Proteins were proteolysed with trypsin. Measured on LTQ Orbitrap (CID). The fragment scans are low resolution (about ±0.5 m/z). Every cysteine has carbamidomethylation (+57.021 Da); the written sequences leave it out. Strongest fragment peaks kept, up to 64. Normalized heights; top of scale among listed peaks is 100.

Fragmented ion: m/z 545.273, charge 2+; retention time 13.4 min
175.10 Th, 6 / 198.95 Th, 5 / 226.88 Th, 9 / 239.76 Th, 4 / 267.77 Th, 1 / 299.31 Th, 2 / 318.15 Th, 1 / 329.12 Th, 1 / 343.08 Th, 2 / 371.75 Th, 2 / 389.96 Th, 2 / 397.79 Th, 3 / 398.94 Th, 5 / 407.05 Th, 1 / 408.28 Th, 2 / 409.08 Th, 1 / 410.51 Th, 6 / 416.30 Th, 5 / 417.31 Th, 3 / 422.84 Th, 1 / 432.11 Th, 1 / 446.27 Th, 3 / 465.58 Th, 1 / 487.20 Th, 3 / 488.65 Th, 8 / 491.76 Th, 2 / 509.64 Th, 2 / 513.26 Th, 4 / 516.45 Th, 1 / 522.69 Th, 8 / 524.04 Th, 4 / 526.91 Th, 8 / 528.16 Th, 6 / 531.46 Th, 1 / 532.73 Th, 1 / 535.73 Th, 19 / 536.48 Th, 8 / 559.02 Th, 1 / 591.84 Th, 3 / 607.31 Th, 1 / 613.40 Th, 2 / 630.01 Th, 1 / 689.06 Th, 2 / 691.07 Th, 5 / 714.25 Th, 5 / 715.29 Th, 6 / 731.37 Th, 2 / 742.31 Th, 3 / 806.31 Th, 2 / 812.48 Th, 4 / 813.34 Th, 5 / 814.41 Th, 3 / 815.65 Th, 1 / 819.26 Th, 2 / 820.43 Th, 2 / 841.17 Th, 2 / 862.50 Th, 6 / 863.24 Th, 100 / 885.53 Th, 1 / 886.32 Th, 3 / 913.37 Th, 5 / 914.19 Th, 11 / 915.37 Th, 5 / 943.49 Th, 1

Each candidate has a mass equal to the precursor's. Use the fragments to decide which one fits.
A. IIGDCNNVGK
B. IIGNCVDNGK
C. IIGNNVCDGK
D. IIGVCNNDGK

Answer: A

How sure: 99%
Ion assignments:
198.95 a2
226.88 b2
488.65 y9++
691.07 y6
806.31 y7
863.24 y8
886.32 b8